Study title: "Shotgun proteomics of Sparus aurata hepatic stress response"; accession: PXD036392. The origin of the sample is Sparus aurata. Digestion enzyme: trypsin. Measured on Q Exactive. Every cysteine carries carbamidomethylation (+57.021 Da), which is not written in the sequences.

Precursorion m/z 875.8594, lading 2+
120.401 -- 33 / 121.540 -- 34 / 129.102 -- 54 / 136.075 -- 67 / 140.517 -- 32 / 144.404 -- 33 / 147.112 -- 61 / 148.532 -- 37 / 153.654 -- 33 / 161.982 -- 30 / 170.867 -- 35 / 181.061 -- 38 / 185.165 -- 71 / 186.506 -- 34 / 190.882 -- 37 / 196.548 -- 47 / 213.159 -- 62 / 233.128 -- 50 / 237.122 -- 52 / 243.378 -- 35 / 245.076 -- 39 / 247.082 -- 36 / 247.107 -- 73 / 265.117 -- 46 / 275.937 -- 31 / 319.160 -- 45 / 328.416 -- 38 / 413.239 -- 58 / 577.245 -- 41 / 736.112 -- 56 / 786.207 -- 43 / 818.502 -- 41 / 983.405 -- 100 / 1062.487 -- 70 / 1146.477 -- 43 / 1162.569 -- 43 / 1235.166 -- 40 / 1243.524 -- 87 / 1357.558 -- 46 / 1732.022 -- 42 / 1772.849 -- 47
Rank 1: YTENPYGWYEEGDK (0.90)
Mods: none; Elemental formula: C80H103N17O28; Theoretical neutral mass: 1749.7158 Da; Error: -6.6 ppm; Cleavages seen: 8 of 13; Measured neutral mass: 1749.704 Da; Residues the ladder does not order: Y1-T2, G7-Y9, G12-D13
Ion assignments: y_1 +K = 147.112 | y_3 +GD = 319.160 | y_5 +EE = 577.245 | y_8 +GWY = 983.405 | y_9 +Y = 1146.477 | y_10 +P = 1243.524 | y_11 +N = 1357.558 | b_2 +YT = 265.117 | y_1-H2O = 129.102 | b_2-H2O = 247.107 | a_2 = 237.122 | Imm-Y = 136.075